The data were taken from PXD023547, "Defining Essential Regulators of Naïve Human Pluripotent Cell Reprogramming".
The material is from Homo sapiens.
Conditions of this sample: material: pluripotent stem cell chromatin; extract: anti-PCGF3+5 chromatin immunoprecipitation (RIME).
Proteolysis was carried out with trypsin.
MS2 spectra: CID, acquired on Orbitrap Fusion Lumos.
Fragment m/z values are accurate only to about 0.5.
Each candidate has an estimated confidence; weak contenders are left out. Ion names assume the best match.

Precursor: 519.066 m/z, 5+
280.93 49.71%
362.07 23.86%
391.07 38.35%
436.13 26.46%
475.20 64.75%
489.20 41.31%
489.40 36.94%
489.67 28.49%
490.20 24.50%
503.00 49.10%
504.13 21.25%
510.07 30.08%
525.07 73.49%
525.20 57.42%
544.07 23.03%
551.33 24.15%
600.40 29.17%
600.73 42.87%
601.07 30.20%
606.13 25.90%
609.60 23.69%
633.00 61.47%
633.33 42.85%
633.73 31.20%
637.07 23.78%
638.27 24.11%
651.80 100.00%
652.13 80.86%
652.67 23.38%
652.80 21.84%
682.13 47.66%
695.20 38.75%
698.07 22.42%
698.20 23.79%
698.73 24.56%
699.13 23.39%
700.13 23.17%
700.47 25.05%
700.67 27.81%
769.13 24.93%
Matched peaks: 391.07 = y3, 682.13 = y6, 600.73 = y16^3, 652.13 = y18^3, 362.07 = b1, 525.07 = b2, 638.27 = b3, 695.20 = b4, 606.13 = b9^2
Best match: [TMTpro]-GYLGPPHQGPPMHHVPGHESR
Reliability: 90%
Calculated mass: 2590.2936 Da
From protein: Cleavage stimulation factor subunit 2 (CSTF2, P33240)
Position in protein: 345-365
Residues whose order the peaks leave open: P6-G9, P10-V15, P16-H18, E19-R21